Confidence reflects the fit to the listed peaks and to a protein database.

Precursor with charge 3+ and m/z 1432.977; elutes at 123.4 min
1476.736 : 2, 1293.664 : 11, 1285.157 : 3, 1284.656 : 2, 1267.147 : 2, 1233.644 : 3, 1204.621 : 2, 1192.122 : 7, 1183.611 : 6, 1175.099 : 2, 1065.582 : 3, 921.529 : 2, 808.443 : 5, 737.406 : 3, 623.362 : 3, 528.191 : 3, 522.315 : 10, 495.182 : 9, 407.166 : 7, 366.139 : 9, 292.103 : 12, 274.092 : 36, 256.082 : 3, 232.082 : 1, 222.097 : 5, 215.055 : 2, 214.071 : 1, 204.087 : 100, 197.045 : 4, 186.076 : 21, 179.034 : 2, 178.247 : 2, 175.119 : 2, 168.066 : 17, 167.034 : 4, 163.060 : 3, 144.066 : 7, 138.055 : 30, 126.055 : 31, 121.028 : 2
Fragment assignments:
mz,ion
175.12,y1 +R
522.32,y4 +PHL
623.36,y5 +T
737.41,y6 +N
808.44,y7 +A
921.53,y8 +L
1065.58,y10 +GS
1204.62,b12
138.06,HexNAc fragment
144.07,HexNAc fragment
168.07,HexNAc-2H2O
186.08,HexNAc-H2O
204.09,HexNAc
274.09,NeuAc-H2O
292.10,NeuAc
366.14,HexHexNAc
528.19,Hex2HexNAc
1192.12,Y0++
1293.66,Y1++
Call: LGLSFNSISAVDN(HexNAc4Hex5NeuAc1)GSLANTPHLR
How sure: high, 90%
Share of listed intensity explained: 75%
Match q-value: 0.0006
Species: Homo sapiens

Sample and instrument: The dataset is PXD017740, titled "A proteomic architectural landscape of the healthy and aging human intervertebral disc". Sample: Homo sapiens. Sample conditions: material: intervertebral disc; extract: 4M guanidine hydrochloride extract, tryptic peptides; fraction: high pH reversed-phase fraction 2. Enzymatic digestion was performed using trypsin. MS2 spectra: HCD, acquired on Orbitrap Fusion Lumos.